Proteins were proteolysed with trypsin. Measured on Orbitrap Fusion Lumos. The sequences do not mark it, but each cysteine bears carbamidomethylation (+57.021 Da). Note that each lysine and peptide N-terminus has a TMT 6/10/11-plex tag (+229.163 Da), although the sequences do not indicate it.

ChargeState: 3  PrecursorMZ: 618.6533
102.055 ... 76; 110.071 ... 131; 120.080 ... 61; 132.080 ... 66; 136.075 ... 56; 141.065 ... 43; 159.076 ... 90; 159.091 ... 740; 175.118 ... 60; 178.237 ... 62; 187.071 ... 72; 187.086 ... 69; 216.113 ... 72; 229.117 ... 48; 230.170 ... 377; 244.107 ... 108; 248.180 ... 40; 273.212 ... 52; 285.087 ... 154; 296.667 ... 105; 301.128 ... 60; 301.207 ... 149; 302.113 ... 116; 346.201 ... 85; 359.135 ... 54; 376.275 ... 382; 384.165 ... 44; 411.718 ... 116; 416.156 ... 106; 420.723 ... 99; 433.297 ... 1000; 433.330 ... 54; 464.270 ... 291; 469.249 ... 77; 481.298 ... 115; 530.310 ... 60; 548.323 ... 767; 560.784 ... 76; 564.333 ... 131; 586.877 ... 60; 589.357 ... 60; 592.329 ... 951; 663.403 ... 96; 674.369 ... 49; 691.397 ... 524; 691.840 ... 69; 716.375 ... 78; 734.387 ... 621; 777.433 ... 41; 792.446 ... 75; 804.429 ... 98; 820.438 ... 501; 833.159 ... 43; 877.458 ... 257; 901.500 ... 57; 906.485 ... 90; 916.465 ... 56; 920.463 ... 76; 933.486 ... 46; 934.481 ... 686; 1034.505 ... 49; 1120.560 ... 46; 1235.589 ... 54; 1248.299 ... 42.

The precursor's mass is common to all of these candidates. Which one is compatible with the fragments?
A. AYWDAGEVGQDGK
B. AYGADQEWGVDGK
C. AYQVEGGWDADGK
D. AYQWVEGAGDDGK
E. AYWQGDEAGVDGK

C
Compare the matched b and y ions: 5 for A, 6 for B, 15 for C, 7 for D and 5 for E.

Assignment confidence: confident
Identified fragments: y1 (376.275), y2 (433.297), y3 (548.323), y5 (734.387), y6 (920.463), y8 (1034.505), b1 (301.207), b2 (464.270), b3 (592.329), b4 (691.397), b5 (820.438), b6 (877.458), b7 (934.481), b8 (1120.560), b9 (1235.589), y3-H2O (530.310), y5-H2O (716.375), b4-NH3 (674.369), b7-H2O (916.465), a1 (273.212), a3 (564.333), a4 (663.403), a5 (792.446), a7 (906.485), int. EG-CO (159.076), int. EG (187.071), int. GW-CO (216.113), int. VE (229.117), int. GW (244.107), int. GGW (301.128), int. WD (302.113), int. GWD (359.135), int. GGWD (416.156), imm. E (102.055), imm. Y (136.075), imm. W (159.091), cleaved tag (230.170)